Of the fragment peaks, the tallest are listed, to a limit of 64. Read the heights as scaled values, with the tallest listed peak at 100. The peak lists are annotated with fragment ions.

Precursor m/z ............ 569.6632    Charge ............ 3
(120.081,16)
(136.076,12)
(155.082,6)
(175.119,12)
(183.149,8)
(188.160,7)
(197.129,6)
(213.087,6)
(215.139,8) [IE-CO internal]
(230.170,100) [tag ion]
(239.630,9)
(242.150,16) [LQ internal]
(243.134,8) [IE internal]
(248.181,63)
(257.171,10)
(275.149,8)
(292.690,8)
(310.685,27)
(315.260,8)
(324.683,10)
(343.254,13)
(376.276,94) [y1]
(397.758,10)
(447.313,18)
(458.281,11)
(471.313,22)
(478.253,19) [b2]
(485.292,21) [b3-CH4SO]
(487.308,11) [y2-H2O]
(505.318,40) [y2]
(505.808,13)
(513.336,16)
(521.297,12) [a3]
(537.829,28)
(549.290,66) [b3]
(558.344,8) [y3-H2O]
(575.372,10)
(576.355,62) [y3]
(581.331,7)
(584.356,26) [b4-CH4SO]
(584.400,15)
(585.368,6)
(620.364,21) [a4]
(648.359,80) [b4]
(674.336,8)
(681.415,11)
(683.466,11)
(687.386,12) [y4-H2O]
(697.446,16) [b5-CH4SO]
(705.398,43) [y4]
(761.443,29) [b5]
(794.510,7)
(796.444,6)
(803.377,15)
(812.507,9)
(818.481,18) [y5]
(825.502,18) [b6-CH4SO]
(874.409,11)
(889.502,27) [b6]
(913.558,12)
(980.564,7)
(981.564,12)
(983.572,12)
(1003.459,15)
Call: [TMT6plex]-TM[Oxidation]AVLQIEAEK[TMT6plex]
Probability: 99%
Modified residues: a TMT 6/10/11-plex tag on the N-terminus, oxidation on M2 and a TMT 6/10/11-plex tag on K11 | Share of listed intensity explained: 59% | Backbone bonds with an ion: 9 of 10 | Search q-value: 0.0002 | Protein match: NADH dehydrogenase [ubiquinone] 1 beta subcomplex subunit 5, mitochondrial (NDUFB5, O43674) | Protein positions: 136-146 | Protein's organism: Homo sapiens | Neutral mass: 1705.968 Da | Order not shown by the fragments: T1-M2

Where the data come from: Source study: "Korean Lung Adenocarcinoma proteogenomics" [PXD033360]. The sample was taken from Homo sapiens. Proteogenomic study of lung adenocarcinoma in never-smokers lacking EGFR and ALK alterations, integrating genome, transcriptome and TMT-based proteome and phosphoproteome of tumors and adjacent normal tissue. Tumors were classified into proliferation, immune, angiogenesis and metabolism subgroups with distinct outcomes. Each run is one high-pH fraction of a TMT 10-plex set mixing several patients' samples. The sample: material: lung tissue; clinical group: never-smoker lung adenocarcinoma without EGFR or ALK alteration; extract: tryptic peptides, high-pH reversed-phase fraction, global proteome; fraction: 16. Proteolytic enzyme: trypsin. Mass spectrometer Q Exactive, fragmentation HCD.